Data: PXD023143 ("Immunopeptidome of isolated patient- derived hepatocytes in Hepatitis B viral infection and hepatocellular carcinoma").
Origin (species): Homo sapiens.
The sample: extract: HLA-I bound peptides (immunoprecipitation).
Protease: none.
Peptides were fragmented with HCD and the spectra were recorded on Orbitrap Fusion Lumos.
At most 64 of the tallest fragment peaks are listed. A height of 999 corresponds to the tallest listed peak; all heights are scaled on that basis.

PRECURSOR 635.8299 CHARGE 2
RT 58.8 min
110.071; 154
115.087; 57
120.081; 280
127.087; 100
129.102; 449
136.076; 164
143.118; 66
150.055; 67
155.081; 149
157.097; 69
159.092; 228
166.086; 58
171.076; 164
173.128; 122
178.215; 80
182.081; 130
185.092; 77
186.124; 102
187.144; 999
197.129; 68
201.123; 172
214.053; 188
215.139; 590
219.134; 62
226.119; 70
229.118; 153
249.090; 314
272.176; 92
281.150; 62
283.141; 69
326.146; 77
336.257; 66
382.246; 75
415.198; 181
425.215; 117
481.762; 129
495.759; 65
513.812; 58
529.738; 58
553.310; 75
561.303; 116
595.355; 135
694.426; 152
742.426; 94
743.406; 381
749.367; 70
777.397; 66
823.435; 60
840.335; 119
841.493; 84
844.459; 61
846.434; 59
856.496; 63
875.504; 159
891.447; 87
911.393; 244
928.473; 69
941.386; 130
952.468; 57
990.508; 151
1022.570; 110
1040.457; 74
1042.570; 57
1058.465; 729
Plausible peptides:
#1 TM[Oxidation]FPVGKNVVY, 99%
Modifications: oxidation on M2
Explained intensity: 17%
Bonds covered: 6 of 10
Source protein: Complement component C7 (C7, P10643)
Residues: 587-597
Observed mass: 1269.645 Da
Residues the ladder does not order: T1-M2, P4-K7
Labelled peaks: 120.081 [imm F], 136.076 [imm Y], 182.081 [y1], 185.092 [b2-CH4SO], 249.090 [b2], 281.150 [y2], 495.759 [b9^2+], 777.397 [b7], 875.504 [y8], 891.447 [b8], 990.508 [b9], 1022.570 [y9]